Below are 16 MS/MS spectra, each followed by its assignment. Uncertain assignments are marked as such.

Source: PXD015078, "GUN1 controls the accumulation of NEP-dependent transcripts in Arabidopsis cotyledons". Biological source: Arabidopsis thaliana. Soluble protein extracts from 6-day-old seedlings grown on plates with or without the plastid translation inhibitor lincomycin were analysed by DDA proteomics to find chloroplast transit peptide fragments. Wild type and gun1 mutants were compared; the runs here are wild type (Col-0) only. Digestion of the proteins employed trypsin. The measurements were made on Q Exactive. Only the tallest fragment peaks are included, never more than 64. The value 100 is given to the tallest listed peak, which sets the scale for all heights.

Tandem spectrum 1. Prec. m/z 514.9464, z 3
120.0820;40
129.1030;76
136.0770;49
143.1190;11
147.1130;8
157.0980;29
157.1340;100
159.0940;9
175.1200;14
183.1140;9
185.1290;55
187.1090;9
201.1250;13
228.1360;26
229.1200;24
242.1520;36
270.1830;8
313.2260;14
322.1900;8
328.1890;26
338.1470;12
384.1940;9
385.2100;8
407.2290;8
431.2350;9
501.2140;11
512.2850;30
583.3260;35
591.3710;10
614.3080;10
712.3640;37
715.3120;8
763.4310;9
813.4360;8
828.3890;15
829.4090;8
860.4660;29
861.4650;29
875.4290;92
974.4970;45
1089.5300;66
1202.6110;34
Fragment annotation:
y1 147.1130
y4 512.2850
y5 583.3260
y6 712.3640
y7 875.4290
y8 974.4970
y9 1089.5300
y10 1202.6110
b2 185.1290
b3 242.1520
y1-H2O 129.1030
a2 157.1340
int(GV) 157.0980
int(LD-CO) 201.1250
int(AGV) 228.1360
int(LD) 229.1200
int(GVL) 270.1830
int(AHL) 322.1900
int(VLD) 328.1890
int(EAH) 338.1470
int(GVLD) 385.2100
int(YEAH) 501.2140
immonium Y 136.0770
Suggested sequence: LAGVLDVYEAHLS(+27.99)K
Probability correct: 0.85
Close rivals: none of these, 0.15
Backbone bonds with an ion: 10 of 13; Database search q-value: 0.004; Residues whose order the peaks leave open: L1-A2, H11-S13

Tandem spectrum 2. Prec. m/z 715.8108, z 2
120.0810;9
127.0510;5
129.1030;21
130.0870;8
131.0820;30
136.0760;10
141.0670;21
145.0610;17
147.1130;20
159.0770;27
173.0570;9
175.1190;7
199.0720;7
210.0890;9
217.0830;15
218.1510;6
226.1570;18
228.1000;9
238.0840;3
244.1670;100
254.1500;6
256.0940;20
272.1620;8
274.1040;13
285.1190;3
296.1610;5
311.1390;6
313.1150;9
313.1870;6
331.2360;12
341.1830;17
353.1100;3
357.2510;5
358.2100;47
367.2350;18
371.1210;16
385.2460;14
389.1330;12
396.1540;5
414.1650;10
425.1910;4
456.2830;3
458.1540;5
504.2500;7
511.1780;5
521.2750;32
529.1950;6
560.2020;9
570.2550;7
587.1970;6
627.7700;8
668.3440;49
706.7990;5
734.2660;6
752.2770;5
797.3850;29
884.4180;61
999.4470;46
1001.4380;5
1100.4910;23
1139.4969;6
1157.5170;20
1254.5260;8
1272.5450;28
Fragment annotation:
y1 147.1130
y2 244.1670
y3 358.2100
y4 521.2750
y5 668.3440
y6 797.3850
y7 884.4180
y8 999.4470
y9 1100.4910
y10 1157.5170
y11 1272.5450
b2 159.0770
b3 274.1040
y1-H2O 129.1030
y1-NH3 130.0870
y2-H2O 226.1570
y3-NH3 341.1830
y4-NH3 504.2500
y10-H2O 1139.4969
y10-H2O++ 570.2550
y11-H2O 1254.5260
y11-H2O++ 627.7700
b2-H2O 141.0670
b3-H2O 256.0940
b4-H2O 313.1150
b5-H2O 414.1650
b6-H2O 529.1950
a2 131.0820
p-H2O++ 706.7990
int(N(+0.98)G-CO) 145.0610
int(N(+0.98)G) 173.0570
int(TN(+0.98)-H2O) 199.0720
int(TN(+0.98)) 217.0830
int(FY) 311.1390
int(N(+0.98)GTD) 389.1330
immonium F 120.0810
immonium Y 136.0760
Suggested sequence: GTN(+0.98)GTDSEFYNPK
Probability correct: 0.99
Backbone bonds with an ion: 11 of 12; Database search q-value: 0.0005; Residues whose order the peaks leave open: G1-T2

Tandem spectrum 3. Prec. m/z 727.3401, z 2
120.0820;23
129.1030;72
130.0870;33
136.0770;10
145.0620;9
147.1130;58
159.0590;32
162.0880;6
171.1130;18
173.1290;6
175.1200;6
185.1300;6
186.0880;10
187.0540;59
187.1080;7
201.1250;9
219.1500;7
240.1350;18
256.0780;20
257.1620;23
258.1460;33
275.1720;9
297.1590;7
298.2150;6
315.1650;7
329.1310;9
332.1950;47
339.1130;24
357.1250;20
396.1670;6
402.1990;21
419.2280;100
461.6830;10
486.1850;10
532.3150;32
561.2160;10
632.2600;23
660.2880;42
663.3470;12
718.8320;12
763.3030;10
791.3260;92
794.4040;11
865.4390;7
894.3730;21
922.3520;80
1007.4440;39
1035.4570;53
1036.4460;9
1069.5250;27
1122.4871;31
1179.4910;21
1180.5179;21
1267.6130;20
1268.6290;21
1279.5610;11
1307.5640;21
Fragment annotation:
y1 147.1130
y2 275.1720
y3 332.1950
y4 419.2280
y5 532.3150
y6 663.3470
y7 794.4040
y8 865.4390
y10 1069.5250
b7 660.2880
b8 791.3260
b9 922.3520
b10 1035.4570
b11 1122.4871
b12 1179.4910
b13 1307.5640
y1-H2O 129.1030
y1-NH3 130.0870
y2-H2O 257.1620
y2-NH3 258.1460
y3-NH3 315.1650
y4-NH3 402.1990
b2-H2O 187.0540
a9 894.3730
p-NH3++ 718.8320
int(SG) 145.0620
int(IS-CO) 173.1290
int(GQ) 186.0880
int(IS) 201.1250
immonium F 120.0820
Suggested sequence: M(+15.99)GPT(-18.01)FGAMMISGQK
Probability correct: 0.45
Close rivals: none of these, 0.55

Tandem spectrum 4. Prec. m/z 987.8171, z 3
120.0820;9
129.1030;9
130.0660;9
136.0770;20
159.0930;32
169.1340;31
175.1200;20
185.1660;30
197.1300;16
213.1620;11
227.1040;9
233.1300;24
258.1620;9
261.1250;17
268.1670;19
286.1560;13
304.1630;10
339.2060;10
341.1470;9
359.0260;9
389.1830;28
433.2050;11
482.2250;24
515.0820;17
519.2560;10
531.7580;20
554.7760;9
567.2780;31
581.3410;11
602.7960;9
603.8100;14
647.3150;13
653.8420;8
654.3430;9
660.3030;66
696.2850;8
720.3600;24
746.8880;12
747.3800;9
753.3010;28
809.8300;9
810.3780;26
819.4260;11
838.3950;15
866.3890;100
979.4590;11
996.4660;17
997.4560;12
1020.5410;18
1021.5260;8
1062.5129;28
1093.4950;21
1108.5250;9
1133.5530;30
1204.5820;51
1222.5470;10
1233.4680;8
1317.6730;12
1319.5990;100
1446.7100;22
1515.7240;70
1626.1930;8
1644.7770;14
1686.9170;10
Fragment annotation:
y1 175.1200
y2 304.1630
y3 433.2050
y6 720.3600
y7 819.4260
y8 979.4590
y9 1093.4950
y10 1222.5470
y11 1319.5990
y11++ 660.3030
y13 1515.7240
y14 1644.7770
b6 696.2850
b7 753.3010
b8 866.3890
b9++ 482.2250
b10 1062.5129
b10++ 531.7580
b11 1133.5530
b11++ 567.2780
b12 1204.5820
b12++ 602.7960
b13 1317.6730
b14 1446.7100
y2-H2O 286.1560
a8 838.3950
int(PV-CO) 169.1340
int(PV) 197.1300
int(EP) 227.1040
int(GLP) 268.1670
int(PVAA) 339.2060
int(PEN) 341.1470
Suggested sequence: C(+39.99)SLHSQGLPVAAIEPVPENC(+57.02)VSTVEER
Probability correct: 0.70
Close rivals: none of these, 0.30

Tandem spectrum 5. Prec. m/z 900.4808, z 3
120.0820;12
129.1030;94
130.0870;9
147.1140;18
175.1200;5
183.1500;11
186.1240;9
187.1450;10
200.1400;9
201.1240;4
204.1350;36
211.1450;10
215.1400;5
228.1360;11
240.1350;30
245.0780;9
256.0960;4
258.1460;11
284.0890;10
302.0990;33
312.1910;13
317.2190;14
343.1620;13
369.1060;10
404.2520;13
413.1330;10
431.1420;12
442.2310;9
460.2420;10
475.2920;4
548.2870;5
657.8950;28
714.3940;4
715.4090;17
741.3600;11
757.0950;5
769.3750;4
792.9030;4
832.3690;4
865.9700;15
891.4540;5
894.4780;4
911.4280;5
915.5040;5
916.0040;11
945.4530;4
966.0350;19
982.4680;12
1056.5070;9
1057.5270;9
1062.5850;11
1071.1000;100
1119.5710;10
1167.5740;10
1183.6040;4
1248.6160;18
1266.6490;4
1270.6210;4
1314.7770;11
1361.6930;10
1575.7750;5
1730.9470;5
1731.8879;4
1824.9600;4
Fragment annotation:
y1 147.1140
y2 204.1350
y3 317.2190
y4 404.2520
y5 475.2920
y13 1314.7770
y13++ 657.8950
y14++ 715.4090
y17 1730.9470
y17++ 865.9700
y18++ 915.5040
y19++ 966.0350
y21++ 1071.1000
b3 302.0990
b4 431.1420
b7 769.3750
b12 1270.6210
y1-H2O 129.1030
y1-NH3 130.0870
y2-H2O 186.1240
y21-NH3++ 1062.5850
b3-H2O 284.0890
b4-H2O 413.1330
b23-NH3++ 1183.6040
p-H2O+++ 894.4780
int(PI-CO) 183.1500
int(IT-CO) 187.1450
int(TV) 201.1240
int(PI) 211.1450
int(IT) 215.1400
int(EK-H2O) 240.1350
int(DE) 245.0780
int(EK) 258.1460
int(PIT) 312.1910
Suggested sequence: (+27.99)-TGDEKPITVSVDDGIRPTTTLASLGK
Probability correct: 0.45
Close rivals: T(+27.99)GDEKPITVSVDDGIRPTTTLASLGK, 0.35; none of these, 0.20
The peaks do not settle the modification site.

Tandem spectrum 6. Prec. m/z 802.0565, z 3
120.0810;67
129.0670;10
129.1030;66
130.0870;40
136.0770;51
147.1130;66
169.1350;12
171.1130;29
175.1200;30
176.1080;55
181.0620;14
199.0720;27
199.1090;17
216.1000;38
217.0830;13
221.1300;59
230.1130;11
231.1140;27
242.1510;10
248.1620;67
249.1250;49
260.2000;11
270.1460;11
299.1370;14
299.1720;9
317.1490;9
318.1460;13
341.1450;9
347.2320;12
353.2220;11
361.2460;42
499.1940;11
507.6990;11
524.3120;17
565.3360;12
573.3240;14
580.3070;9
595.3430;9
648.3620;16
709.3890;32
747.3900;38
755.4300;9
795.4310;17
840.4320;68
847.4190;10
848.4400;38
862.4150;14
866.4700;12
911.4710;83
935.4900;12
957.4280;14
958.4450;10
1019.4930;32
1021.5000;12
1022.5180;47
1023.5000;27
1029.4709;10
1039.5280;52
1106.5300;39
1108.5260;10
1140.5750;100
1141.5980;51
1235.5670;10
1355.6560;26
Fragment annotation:
y1 147.1130
y2 260.2000
y3 347.2320
y7 747.3900
y8 848.4400
y10 1019.4930
y11 1106.5300
y12 1235.5670
b2 199.1090
b3 270.1460
b6 565.3360
b8 795.4310
b9 866.4700
y1-H2O 129.1030
y1-NH3 130.0870
b7-H2O 648.3620
b10-H2O 935.4900
b11-H2O 1022.5180
a2 171.1130
a3 242.1510
Suggested sequence: TPAPVVTEASSEESGNTAT(+27.99)AESIK
Probability correct: 0.35
Close rivals: TPAPVVTEASSEESGNT(+27.99)ATAESIK, 0.20; TPAPVVTEASSEESGNTATAES(+27.99)IK, 0.15; none of these, 0.30
The peaks do not settle the modification site.

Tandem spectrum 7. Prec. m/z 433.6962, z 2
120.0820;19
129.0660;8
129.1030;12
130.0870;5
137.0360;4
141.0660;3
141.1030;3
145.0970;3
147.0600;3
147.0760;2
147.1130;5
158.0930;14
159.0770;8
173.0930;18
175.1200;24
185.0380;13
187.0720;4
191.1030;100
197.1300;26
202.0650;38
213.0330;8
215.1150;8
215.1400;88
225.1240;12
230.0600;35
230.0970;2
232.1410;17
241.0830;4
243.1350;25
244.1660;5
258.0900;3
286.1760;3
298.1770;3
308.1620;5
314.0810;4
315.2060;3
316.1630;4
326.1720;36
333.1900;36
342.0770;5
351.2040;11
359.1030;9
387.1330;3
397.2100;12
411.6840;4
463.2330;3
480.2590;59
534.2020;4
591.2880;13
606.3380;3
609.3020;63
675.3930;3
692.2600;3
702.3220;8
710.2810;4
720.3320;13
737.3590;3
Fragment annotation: none
Suggested sequence: unknown

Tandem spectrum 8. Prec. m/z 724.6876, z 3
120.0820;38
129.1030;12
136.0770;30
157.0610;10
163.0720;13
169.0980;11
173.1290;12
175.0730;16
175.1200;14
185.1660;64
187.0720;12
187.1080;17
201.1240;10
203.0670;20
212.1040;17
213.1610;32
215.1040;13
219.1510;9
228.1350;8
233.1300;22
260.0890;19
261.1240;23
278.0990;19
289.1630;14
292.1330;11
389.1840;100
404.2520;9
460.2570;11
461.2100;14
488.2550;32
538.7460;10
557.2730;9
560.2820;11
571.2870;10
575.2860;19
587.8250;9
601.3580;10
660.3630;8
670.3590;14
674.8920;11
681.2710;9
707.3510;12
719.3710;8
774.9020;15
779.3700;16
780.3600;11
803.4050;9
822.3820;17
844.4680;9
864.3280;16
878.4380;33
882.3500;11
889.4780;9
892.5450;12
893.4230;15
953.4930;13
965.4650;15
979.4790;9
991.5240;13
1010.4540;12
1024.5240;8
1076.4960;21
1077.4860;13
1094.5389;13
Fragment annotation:
y4 404.2520
y6 719.3710
y13++ 774.9020
b2 215.1040
y1-H2O 129.1030
a2 187.1080
immonium F 120.0820
immonium Y 136.0770
Suggested sequence: VDSSSFPGHYVIYWELGSK picked at isotope +1
Probability correct: 0.25
Close rivals: VDSSSFPGHYVLYWELGSK picked at isotope +1, 0.25; none of these, 0.50
These differ only by I and L, which have the same mass.

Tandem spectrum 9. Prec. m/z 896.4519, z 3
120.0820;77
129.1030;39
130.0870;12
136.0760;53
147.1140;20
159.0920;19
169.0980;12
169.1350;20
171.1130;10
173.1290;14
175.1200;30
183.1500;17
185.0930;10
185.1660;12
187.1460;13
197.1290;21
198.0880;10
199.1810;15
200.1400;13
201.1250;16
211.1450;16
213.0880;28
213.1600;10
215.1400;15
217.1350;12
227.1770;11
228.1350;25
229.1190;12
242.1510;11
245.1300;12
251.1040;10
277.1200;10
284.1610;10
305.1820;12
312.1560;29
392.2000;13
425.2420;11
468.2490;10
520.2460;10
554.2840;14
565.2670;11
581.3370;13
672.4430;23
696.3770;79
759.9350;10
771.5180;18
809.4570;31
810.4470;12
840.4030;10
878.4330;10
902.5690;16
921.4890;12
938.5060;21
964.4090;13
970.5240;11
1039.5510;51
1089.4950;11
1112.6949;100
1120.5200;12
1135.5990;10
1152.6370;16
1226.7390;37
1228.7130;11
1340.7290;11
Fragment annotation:
y1 147.1140
y3 305.1820
y6 696.3770
y7 809.4570
y8 938.5060
y9 1039.5510
y10 1152.6370
y12 1340.7290
b5 468.2490
b6 581.3370
b10 1120.5200
y1-NH3 130.0870
y8-NH3 921.4890
y10-NH3 1135.5990
a2 129.1030
int(VPD) 312.1560
int(PFF) 392.2000
int(PDVI) 425.2420
int(PDVIE) 554.2840
immonium F 120.0820
immonium Y 136.0760
Suggested sequence: GVPDVIEC(+57.02)SYVQSTITELPFFASK
Probability correct: 0.90
Backbone bonds with an ion: 11 of 23; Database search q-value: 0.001; Residues whose order the peaks leave open: G1-V5, E7-Y10, V11-Q12, S13-T14, P19-F21, A22-S23

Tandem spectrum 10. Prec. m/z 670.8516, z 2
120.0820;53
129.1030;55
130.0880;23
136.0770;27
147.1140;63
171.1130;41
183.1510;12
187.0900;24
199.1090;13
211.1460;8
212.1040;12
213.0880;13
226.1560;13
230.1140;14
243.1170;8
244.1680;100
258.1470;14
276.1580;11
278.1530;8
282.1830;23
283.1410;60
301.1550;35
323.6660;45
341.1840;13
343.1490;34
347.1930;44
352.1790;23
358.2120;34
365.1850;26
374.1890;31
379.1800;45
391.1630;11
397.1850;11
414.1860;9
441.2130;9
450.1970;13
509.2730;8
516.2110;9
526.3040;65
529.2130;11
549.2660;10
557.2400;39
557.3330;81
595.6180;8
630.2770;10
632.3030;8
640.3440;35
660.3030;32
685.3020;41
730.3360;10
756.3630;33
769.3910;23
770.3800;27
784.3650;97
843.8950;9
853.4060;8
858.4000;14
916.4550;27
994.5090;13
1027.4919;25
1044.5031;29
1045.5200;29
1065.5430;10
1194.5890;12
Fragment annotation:
y1 147.1140
y2 276.1580
y3 347.1930
y5 557.3330
b5 557.2400
b6 685.3020
b7 784.3650
b9 994.5090
b10 1065.5430
b11 1194.5890
y1-H2O 129.1030
y1-NH3 130.0880
y2-H2O 258.1470
b2-H2O 243.1170
int(PLA) 282.1830
Suggested sequence: M(+15.99)LQAD(-18.01)QVPLAEK
Probability correct: 0.80
Close rivals: none of these, 0.20

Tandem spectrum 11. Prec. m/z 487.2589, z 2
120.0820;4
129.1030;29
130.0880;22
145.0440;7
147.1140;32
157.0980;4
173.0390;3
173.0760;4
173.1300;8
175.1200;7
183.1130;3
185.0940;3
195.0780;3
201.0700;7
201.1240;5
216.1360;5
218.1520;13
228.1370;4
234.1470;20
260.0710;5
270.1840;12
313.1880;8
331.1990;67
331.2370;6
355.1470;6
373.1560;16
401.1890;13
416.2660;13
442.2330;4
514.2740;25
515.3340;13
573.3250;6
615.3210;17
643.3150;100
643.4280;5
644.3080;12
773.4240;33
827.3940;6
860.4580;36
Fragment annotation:
y1 147.1140
y2 234.1470
y3 331.1990
y5 573.3250
b4 401.1890
b5 514.2740
b6 643.3150
b8 827.3940
y1-H2O 129.1030
y1-NH3 130.0880
y2-H2O 216.1360
y3-H2O 313.1880
y4-H2O 442.2330
b2-H2O 201.0700
a6 615.3210
int(PS-CO) 157.0980
int(S(-18.01)I) 183.1130
int(PS) 185.0940
Suggested sequence: M(+15.99)AS(-18.01)ILEPSK
Probability correct: 0.55
Close rivals: M(+15.99)ASILE(-18.01)PSK, 0.15; none of these, 0.30
The peaks do not settle the modification site.

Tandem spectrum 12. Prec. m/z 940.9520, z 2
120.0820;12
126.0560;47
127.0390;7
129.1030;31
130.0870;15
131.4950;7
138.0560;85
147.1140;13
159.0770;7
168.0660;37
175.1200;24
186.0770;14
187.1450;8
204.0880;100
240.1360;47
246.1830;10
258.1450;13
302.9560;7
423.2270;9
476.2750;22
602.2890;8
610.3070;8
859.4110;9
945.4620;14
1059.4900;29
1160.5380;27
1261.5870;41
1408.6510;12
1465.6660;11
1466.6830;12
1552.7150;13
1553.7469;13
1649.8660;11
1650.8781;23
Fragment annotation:
y1 147.1140
y2 246.1830
y4 476.2750
y9 945.4620
y10 1059.4900
y11 1160.5380
y12 1261.5870
y13 1408.6510
y14 1465.6660
y15 1552.7150
b2 159.0770
b3 258.1450
y1-H2O 129.1030
y1-NH3 130.0870
b3-H2O 240.1360
b7-H2O 602.2890
immonium F 120.0820
Suggested sequence: GTVASGFTTNSN(-17.03)GEVTEVK
Probability correct: 0.65
Close rivals: GTVASGFTTN(-17.03)SNGEVTEVK, 0.05; none of these, 0.30
The peaks do not settle the modification site.

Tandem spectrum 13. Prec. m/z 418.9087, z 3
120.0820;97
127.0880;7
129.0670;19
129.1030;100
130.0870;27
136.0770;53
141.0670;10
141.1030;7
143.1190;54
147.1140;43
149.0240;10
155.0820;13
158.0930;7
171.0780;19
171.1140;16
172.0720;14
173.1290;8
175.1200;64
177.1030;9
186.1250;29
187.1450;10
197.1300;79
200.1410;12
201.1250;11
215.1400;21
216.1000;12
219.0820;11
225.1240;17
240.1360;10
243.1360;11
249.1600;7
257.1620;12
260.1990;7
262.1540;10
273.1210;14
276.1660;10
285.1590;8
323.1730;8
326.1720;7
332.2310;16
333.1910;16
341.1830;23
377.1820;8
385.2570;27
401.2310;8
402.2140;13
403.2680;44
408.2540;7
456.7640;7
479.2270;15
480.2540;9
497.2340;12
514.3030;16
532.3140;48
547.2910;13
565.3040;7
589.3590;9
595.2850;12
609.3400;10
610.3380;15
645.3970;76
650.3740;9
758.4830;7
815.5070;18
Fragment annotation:
y1 147.1140
y3 332.2310
y4 403.2680
y5 532.3140
y6 645.3970
y7 758.4830
y8 815.5070
y8++ 408.2540
b2 225.1240
b3 326.1720
b5 497.2340
y1-H2O 129.1030
y1-NH3 130.0870
y4-H2O 385.2570
y5-H2O 514.3030
y9-NH3++ 456.7640
b5-H2O 479.2270
a2 197.1300
int(AGK) 257.1620
int(TNG) 273.1210
int(NGI) 285.1590
Suggested sequence: (-18.01)-ELTNGILEAGKK
Probability correct: 0.60
Close rivals: none of these, 0.40

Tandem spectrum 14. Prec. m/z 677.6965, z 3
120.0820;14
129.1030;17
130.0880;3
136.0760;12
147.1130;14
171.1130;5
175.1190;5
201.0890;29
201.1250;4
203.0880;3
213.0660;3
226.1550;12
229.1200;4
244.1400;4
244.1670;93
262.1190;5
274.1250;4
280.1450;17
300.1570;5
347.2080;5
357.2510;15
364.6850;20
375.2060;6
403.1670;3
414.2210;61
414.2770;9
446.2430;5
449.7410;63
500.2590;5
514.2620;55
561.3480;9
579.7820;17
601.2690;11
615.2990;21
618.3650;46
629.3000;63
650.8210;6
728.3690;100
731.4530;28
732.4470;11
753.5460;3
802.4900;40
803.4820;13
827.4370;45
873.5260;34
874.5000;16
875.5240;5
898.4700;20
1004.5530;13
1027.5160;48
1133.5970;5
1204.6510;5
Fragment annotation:
y1 147.1130
y2 244.1670
y3 357.2510
y4 414.2770
y5 561.3480
y6 618.3650
y7 731.4530
y8 802.4900
y9 873.5260
y10 1004.5530
y11 1133.5970
y12 1204.6510
b5 500.2590
b6 629.3000
b7 728.3690
b8 827.4370
b9 898.4700
b10 1027.5160
y1-H2O 129.1030
y1-NH3 130.0880
y2-H2O 226.1550
int(AV) 171.1130
int(AE) 201.0890
int(VE-CO) 201.1250
int(MA) 203.0880
int(VE) 229.1200
int(GFG) 262.1190
int(MAA) 274.1250
int(AVE) 300.1570
int(IGFG) 375.2060
int(AEMA) 403.1670
immonium F 120.0820
Suggested sequence: M(+15.99)IS(-18.01)AVEVVAEMAAIGFGLPK
Probability correct: 0.60
Close rivals: M(+15.99)ISAVE(-18.01)VVAEMAAIGFGLPK, 0.25; none of these, 0.15
The peaks do not settle the modification site.

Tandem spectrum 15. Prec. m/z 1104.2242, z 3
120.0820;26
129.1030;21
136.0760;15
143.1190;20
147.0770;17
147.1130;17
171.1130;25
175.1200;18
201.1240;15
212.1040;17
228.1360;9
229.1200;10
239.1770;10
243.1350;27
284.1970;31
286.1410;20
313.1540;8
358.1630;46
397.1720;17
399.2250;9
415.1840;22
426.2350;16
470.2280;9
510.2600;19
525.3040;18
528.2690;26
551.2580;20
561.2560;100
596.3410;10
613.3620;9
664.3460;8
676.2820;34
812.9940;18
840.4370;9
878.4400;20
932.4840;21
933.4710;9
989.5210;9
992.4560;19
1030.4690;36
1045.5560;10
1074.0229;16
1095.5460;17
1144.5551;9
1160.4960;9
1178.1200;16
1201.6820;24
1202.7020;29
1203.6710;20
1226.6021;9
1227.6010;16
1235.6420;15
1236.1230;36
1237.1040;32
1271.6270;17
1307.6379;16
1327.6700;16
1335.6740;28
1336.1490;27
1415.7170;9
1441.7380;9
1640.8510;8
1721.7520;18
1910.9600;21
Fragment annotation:
y1 147.0770
y5 561.2560
y6 676.2820
y10 1030.4690
y24++ 1236.1230
y25++ 1271.6270
y27++ 1335.6740
b2 171.1130
b3 284.1970
b5 528.2690
b9 840.4370
y24-NH3++ 1227.6010
b5-H2O 510.2600
b29-NH3++ 1415.7170
a2 143.1190
int(DLG) 286.1410
int(NPT) 313.1540
int(LED) 358.1630
int(EDLG) 415.1840
int(PSGAI) 426.2350
int(PTGVD) 470.2280
int(PSGAIV) 525.3040
Suggested sequence: GLLEDLGAAPSGAIVLLHAC(+57.02)AHNPTGVDPTSEQ
Probability correct: 0.90
Backbone bonds with an ion: 10 of 32; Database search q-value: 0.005; Residues whose order the peaks leave open: G1-L2, E4-D5, G7-A8, P10-N23, P24-V27, P29-E32

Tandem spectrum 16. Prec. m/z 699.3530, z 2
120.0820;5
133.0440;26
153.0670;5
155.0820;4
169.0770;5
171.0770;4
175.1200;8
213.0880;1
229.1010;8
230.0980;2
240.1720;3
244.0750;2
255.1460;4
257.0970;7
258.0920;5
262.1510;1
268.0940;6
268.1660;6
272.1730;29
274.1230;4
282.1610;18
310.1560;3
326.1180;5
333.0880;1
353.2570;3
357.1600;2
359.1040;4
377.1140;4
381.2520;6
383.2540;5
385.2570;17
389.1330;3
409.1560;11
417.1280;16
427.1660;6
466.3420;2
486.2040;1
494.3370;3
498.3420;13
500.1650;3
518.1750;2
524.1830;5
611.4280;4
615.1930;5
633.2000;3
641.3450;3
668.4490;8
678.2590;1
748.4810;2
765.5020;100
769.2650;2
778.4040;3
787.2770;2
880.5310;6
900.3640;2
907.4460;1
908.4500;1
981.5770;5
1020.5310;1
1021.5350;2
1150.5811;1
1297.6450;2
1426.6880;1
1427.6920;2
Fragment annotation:
y1 175.1200
y2 272.1730
y3 385.2570
y4 498.3420
y5 611.4280
y6 668.4490
y7 765.5020
y7++ 383.2540
y8 880.5310
y9 981.5770
b2 257.0970
b3 417.1280
b4 518.1750
b5 633.2000
b7 787.2770
b8 900.3640
y2-NH3 255.1460
y7-NH3 748.4810
b4-H2O 500.1650
b5-H2O 615.1930
b7-H2O 769.2650
a2 229.1010
a3 389.1330
int(PG) 155.0820
int(DP) 213.0880
int(PGL) 268.1660
int(LC(+57.02)) 274.1230
int(C(+57.02)TD-H2O) 359.1040
int(C(+57.02)TD) 377.1140
int(PGLL) 381.2520
int(PGLLL) 494.3370
immonium C(cam) 133.0440
Suggested sequence: C(+39.99)LC(+57.02)TDPGLLLPR
Probability correct: 0.75
Close rivals: none of these, 0.25